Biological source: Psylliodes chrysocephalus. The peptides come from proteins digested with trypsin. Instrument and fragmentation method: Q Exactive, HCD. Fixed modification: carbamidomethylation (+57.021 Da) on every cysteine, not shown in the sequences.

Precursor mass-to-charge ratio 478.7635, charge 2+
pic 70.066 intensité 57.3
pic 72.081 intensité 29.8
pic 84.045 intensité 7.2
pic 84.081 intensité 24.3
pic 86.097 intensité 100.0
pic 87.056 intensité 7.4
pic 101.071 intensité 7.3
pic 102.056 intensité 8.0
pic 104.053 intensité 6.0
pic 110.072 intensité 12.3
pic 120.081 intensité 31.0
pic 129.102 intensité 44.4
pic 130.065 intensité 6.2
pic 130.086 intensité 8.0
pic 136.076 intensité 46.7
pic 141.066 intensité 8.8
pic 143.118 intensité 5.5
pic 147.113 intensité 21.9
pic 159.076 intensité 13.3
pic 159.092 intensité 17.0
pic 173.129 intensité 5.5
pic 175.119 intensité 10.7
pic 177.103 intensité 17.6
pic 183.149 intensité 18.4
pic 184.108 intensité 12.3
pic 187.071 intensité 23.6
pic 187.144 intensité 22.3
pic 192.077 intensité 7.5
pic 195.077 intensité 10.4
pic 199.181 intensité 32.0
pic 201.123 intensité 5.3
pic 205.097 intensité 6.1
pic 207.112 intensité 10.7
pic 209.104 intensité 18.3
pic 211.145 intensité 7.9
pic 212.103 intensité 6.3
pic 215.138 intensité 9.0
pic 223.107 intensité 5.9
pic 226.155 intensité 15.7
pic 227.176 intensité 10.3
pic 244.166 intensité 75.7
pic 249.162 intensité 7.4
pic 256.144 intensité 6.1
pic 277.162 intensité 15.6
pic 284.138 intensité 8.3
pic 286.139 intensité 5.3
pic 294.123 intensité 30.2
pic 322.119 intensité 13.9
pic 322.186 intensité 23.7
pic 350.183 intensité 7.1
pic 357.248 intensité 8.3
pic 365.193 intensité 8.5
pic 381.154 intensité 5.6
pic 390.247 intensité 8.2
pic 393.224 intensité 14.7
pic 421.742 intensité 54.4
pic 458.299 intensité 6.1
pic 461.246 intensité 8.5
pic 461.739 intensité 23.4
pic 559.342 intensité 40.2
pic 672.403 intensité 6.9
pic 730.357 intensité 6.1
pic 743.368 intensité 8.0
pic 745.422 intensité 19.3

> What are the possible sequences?
NPWTTLPK - confident

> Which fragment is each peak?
{"y1": 147.11, "y2": 244.17, "y3": 357.25, "y4": 458.30, "y5": 559.34, "y6": 745.42, "y7(2+)": 421.74, "b2": 212.10, "y1-H2O": 129.10, "y1-NH3": 130.09, "y2-H2O": 226.16, "b2-NH3": 195.08, "b3-NH3": 381.15, "a1": 87.06, "a2": 184.11, "imm P": 70.07, "imm K-NH3": 84.08, "imm L/I": 86.10, "imm W": 159.09}

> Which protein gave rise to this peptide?
Proteasome-associated protein ECM29 homolog (PSYICH_LOCUS12830, A0A9P0D5U3), residues 899 to 906.

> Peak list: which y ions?
y1, y2, y3, y4, y5, y6 and y7.